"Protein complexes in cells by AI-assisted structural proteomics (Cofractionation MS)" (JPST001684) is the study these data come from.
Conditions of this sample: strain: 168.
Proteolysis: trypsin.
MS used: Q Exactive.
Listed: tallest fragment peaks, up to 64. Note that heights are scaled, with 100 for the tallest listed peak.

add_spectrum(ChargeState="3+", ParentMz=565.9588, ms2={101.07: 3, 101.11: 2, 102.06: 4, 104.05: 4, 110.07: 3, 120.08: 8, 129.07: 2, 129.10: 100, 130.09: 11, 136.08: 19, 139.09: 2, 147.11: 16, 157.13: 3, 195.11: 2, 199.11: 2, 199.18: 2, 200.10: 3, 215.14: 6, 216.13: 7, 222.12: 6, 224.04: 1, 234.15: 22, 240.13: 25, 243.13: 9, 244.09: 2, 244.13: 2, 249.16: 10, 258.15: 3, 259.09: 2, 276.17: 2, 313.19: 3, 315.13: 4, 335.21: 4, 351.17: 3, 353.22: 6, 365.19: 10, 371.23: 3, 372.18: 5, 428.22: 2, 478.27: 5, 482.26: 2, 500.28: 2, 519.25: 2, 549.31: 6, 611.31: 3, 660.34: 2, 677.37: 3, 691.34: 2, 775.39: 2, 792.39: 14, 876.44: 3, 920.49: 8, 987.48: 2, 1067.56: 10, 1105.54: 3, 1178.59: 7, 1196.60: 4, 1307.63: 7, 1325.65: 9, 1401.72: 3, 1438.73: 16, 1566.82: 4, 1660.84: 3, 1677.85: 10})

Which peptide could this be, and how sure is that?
{"EKLEEFKDQALMSK": "99%"}

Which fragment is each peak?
{"y1": 147.11, "y2": 234.15, "y3": 365.19, "y4": 478.27, "y5": 549.31, "y6": 677.37, "y7": 792.39, "y8": 920.49, "y9": 1067.56, "y10": 1196.60, "y11": 1325.65, "y12": 1438.73, "y13": 1566.82, "b2": 258.15, "b3": 371.23, "b4": 500.28, "b13²⁺": 775.39, "y1-H2O": 129.10, "y1-NH3": 130.09, "y2-H2O": 216.13, "y6-NH3": 660.34, "y10-H2O": 1178.59, "y11-H2O": 1307.63, "b2-H2O": 240.13, "b3-H2O": 353.22, "b4-H2O": 482.26, "b5-H2O": 611.31, "a1": 102.06, "internal QA": 200.10, "internal LE-CO": 215.14, "internal LE": 243.13, "internal DQ": 244.09, "internal EE": 259.09, "internal FK": 276.17, "internal QAL": 313.19, "internal DQA": 315.13, "internal LEE": 372.18, "internal DQAL": 428.22, "internal LEEF": 519.25, "immonium Q": 101.07, "immonium K": 101.11, "immonium M": 104.05, "immonium F": 120.08}

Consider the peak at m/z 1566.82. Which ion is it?
m/z 1566.82 is assigned as y13, that is, the last 13 residues (KLEEFKDQALMSK), charge 1+.

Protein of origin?
DNA polymerase I (polA, O34996), residues 230 to 243.